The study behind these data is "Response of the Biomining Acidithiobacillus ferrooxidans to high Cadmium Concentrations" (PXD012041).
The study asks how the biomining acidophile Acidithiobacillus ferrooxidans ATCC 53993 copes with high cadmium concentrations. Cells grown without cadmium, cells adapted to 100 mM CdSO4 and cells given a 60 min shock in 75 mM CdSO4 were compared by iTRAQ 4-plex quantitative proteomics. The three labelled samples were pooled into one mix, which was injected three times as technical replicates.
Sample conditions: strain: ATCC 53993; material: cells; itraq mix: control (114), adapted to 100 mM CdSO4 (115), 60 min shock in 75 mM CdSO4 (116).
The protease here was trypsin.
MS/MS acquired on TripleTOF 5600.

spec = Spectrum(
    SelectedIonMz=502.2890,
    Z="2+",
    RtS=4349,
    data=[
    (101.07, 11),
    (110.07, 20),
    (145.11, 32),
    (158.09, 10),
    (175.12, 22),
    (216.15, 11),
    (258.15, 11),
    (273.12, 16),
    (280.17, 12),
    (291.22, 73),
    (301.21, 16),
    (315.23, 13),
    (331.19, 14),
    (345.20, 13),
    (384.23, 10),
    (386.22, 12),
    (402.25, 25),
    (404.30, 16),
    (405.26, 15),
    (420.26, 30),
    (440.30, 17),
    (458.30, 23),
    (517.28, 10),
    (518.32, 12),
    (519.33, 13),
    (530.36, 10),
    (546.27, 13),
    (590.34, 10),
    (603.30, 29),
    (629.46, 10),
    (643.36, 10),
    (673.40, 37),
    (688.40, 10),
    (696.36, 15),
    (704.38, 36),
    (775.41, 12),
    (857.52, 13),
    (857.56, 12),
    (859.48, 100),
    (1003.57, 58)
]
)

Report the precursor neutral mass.
That works out to 1002.563 Da: (m/z − 1.00728) × 2.

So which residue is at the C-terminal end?
Residue: arginine (R).

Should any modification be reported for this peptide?
Yes, it carries an iTRAQ 4-plex tag on the N-terminus.

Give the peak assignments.
* 175.12 = y1
* 458.30 = y4
* 673.40 = y6
* 331.19 = b1
* 546.27 = b3
* 603.30 = b4
* 158.09 = y1-NH3
* 145.11 = intact tag

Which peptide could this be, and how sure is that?
(itraq4)-WSQGLLR
Estimated confidence: very high, 98%
Also possible: none

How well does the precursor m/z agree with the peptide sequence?
Referenced to the computed m/z of 502.2939, the error is -9.8 ppm.

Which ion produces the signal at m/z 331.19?
Assignment for m/z 331.19: b1, i.e. the first residue (W), charge 1+.

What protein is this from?
Peptidase (DN052_10815, A0A2W1K380), residues 224 to 230.

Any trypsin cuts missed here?
Count: 0.